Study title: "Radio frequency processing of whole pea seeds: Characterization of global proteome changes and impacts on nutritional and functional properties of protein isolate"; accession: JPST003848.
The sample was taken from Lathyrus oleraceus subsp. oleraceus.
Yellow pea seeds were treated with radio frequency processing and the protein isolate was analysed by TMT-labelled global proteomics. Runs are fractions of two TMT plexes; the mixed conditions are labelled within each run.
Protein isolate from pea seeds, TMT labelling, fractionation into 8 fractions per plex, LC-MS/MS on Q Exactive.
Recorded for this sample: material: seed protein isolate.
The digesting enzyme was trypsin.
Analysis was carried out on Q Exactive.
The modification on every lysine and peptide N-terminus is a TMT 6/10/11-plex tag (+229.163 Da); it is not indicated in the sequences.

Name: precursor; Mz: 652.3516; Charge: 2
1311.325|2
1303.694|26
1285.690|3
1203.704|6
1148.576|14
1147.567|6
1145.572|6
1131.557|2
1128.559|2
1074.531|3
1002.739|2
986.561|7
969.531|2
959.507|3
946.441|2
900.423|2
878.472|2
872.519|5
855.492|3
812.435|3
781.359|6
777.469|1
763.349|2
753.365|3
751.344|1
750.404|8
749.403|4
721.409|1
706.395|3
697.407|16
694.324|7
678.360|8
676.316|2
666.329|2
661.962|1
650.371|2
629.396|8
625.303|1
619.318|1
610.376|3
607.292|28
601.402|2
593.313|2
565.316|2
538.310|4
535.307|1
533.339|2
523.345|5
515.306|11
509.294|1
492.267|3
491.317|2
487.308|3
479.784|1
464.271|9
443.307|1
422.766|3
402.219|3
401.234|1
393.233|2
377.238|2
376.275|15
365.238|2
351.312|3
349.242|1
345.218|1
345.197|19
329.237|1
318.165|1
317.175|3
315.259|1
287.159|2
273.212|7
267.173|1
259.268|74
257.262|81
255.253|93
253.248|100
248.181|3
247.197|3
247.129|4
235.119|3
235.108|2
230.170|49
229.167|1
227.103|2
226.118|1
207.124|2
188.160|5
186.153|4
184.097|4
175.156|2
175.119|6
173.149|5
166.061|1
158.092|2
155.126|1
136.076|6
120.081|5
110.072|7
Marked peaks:
376.275,y1
523.345,y2
610.376,y3
697.407,y4
812.435,y5
959.507,y6
345.197,b1
492.267,b2
607.292,b3
694.324,b4
781.359,b5
676.316,b4-H2O
763.349,b5-H2O
464.271,a2
666.329,a4
753.365,a5
1303.694,prec
120.081,imm F
230.170,intact tag
Peptide: DFDSSFK (99%)
Mods: only the fixed ones; Chemical formula: C54[13C]8H92N10[15N]2O18; Theoretical neutral mass: 1302.6862 Da; Explained intensity: 26%; Neutral mass: 1302.689 Da